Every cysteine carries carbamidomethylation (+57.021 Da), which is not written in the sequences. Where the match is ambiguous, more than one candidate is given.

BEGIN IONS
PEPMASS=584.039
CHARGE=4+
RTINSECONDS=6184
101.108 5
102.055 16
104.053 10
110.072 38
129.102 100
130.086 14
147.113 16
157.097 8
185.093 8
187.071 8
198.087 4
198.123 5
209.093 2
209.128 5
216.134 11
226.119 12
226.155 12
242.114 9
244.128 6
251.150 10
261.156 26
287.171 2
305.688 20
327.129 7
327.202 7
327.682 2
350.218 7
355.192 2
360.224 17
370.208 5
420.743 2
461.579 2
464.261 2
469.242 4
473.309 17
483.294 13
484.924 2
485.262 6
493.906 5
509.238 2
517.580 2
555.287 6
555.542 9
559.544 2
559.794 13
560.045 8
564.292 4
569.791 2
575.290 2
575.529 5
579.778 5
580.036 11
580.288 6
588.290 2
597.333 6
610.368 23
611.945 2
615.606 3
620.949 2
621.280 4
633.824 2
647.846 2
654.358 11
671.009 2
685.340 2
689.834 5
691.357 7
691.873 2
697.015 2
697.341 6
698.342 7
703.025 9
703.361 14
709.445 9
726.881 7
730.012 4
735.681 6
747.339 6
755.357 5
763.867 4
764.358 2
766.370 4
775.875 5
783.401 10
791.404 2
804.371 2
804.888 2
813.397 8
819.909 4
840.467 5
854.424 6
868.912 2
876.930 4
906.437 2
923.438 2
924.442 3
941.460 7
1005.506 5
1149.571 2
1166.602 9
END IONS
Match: KPSGLNGEASKS(+79.97)QEMVHLVNK
Confidence: high
Calculated monoisotopic mass: 2332.1246 Da; Cleavages seen: 18 of 20; Protein: CD44 antigen (CD44, P16070); Position in protein: 695-715; Protein's organism: Homo sapiens; Order not shown by the fragments: K11-Q13
Explained peaks: 129.102 is y1-H2O; 110.072 is imm H; 261.156 is y2; 610.368 is y5; 305.688 is y5^2; 360.224 is y3; 473.309 is y4; 102.055 is imm E; 147.113 is y1; 130.086 is y1-NH3; 483.294 is b5; 226.155 is b2; 216.134 is int. SK; 654.358 is b7; 104.053 is imm M; 251.150 is int. HL; 783.401 is b8; 242.114 is int. PSG; 709.445 is y6; 1166.602 is y10-H3PO4; 187.071 is int. GE; 157.097 is b3^2; 185.093 is int. PS; 813.397 is b16-H3PO4^2; 327.202 is int. LVN; 698.342 is b14-H3PO4^2; 726.881 is y13-H3PO4^2; 941.460 is b10; 691.357 is y12-H3PO4^2; 350.218 is int. VHL; 735.681 is y20^3; 485.262 is y8^2; 597.333 is b6; 747.339 is b14^2; 854.424 is b9; 244.128 is y2-NH3; 1005.506 is y19-H3PO4^2; 840.467 is y7; 493.906 is y12^3; 198.123 is int. SK-H2O; 370.208 is b4; 579.778 is precursor-NH3^4; 209.128 is b2-NH3; 101.108 is a1; 775.875 is y13^2; 819.909 is y15-H3PO4^2; 763.867 is b15-H3PO4^2; 621.280 is b17^3 13C; 469.242 is int. PSGLN; 766.370 is b8-NH3; 876.930 is y16-H3PO4^2; 924.442 is b10-NH3; 420.743 is y7^2; 327.682 is b7^2; 868.912 is y15^2; 647.846 is y11-H3PO4^2; 569.791 is b12-H3PO4^2; 559.544 is precursor-H3PO4^4; 620.949 is b17^3; 287.171 is int. ASK; 791.404 is y14-H3PO4^2; 464.261 is int. HLVN; 517.580 is y13^3; 633.824 is b13-H3PO4^2

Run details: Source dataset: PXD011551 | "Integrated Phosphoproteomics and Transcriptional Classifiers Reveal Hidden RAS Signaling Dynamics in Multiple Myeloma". The sample analysed here came from Homo sapiens. Recorded for this sample: health: multiple myeloma; strain: MM.1S; extract: phosphopeptide enrichment (Fe3+-IMAC). Enzyme used for proteolysis: trypsin. The spectra come from Q Exactive Plus, and fragmentation was by HCD.